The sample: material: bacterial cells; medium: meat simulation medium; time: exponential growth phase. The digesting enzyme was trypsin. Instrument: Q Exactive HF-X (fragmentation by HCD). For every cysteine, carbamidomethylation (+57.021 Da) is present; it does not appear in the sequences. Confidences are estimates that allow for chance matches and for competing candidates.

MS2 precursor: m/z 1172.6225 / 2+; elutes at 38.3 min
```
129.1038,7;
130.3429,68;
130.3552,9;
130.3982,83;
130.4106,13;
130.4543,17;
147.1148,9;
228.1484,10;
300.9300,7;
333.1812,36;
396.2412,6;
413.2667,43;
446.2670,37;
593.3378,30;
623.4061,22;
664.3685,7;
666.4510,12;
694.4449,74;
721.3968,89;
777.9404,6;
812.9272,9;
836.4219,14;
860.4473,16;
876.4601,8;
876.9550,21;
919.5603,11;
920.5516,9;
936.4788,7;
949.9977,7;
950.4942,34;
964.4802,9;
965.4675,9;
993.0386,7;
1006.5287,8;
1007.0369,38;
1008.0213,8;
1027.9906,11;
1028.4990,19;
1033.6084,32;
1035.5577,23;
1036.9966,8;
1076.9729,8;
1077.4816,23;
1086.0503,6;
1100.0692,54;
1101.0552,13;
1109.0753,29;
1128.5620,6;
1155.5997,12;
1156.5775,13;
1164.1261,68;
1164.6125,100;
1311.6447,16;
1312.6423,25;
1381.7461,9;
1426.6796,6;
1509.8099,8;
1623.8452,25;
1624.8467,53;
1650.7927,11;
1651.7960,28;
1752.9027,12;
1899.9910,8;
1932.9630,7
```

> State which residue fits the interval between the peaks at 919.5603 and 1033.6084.
The step is 114.0481; asparagine (N) has residue mass 114.0429 and matches it.

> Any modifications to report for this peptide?
No, none to report.

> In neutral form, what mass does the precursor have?
2343.230 Da, i.e. (m/z − 1.00728) × 2.

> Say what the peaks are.
ion	m/z
y7	721.40
b7	694.44
b4	413.27
y4	446.27
y3	333.18
b11	1033.61
y5	593.34
b16	1623.85
y12 13C	1312.64
b6	623.41
y12	1311.64
y8	836.42
a7	666.45
y16	1650.79
b10	919.56
b2	228.15
y1	147.11
y9	964.48
b20²⁺	1006.53
b18²⁺	876.46
b19²⁺	950.00
y6	664.37
y1-H2O	129.10
b4-NH3	396.24
y22-NH3²⁺	1086.05

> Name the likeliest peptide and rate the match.
RAGKPLAPGANPSYQDGAFLGEK
Confidence in the match: 99%

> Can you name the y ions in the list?
y1, y3, y4, y5, y6, y7, y8, y9, y12 and y16.

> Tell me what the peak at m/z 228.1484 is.
The ion observed at m/z 228.1484 is b2. It represents the first 2 residues (RA), charge 1+.